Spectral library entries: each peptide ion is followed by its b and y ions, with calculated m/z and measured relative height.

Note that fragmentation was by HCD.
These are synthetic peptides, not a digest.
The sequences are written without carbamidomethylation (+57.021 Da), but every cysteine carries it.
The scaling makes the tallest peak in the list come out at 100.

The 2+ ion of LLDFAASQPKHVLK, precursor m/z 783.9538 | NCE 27
147.113 (32) [y1] 227.175 (36) [b2] 260.197 (53) [y2] 342.202 (74) [b3] 359.265 (19) [y3] 496.324 (28) [y4] 504.303 (13) [y9++] 539.822 (19) [y10++] 560.308 (32) [b5] 604.825 (11) [b11++]
613.356 (68) [y11++] 631.345 (13) [b6] 654.359 (40) [b12++] 670.870 (87) [y12++] 710.901 (36) [b13++] 721.472 (100) [y6] 727.412 (30) [y13++] 849.531 (11) [y7] 936.562 (85) [y8] 1007.600 (100) [y9]
1078.637 (58) [y10] 1307.711 (26) [b12] 1340.732 (43) [y12]

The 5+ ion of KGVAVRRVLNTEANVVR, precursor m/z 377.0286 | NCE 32
175.119 (72) [y1] 186.124 (4) [b2] 187.132 (4) [y3++] 274.187 (100) [y2] 356.229 (1) [b4] 365.237 (4) [b10+++] 373.256 (29) [y3] 384.254 (17) [b7++] 398.919 (20) [b11+++] 441.933 (19) [b12+++]
465.612 (6) [b13+++] 487.299 (10) [y4] 503.627 (2) [b14+++] 547.351 (5) [b10++] 558.336 (2) [y5] 597.875 (5) [b11++] 662.396 (41) [b12++] 697.915 (10) [b13++] 754.936 (2) [b14++]

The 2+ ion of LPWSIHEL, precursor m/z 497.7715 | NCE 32
211.144 (11) [b2] 256.147 (19) [y4++] 367.703 (6) [b6++] 398.203 (32) [y3] 432.224 (13) [b7++] 441.229 (100) [y7++] 484.255 (7) [b4] 511.287 (7) [y4] 597.340 (2) [b5] 598.320 (33) [y5]
734.398 (5) [b6] 784.399 (50) [y6] 881.452 (23) [y7]

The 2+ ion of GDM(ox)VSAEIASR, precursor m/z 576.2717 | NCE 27
175.119 (3) [y1] 262.151 (7) [y2] 320.091 (67) [b3] 333.188 (16) [y3] 419.159 (9) [b4] 446.272 (13) [y4] 490.247 (17) [y9++] 506.192 (6) [b5] 575.315 (20) [y5] 577.229 (2) [b6]
646.352 (31) [y6] 706.271 (2) [b7] 733.384 (100) [y7] 819.355 (1) [b8] 832.452 (30) [y8]

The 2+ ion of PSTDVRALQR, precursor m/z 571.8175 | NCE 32
175.119 (22) [y1] 185.092 (6) [b2] 303.178 (1) [y2] 371.738 (100) [y6++] 401.167 (6) [b4] 416.262 (1) [y3] 429.251 (4) [y7++] 479.775 (3) [y8++] 484.762 (2) [b9++] 487.299 (7) [y4]
523.291 (5) [y9++] 656.336 (3) [b6] 742.468 (2) [y6] 840.457 (6) [b8] 968.516 (12) [b9]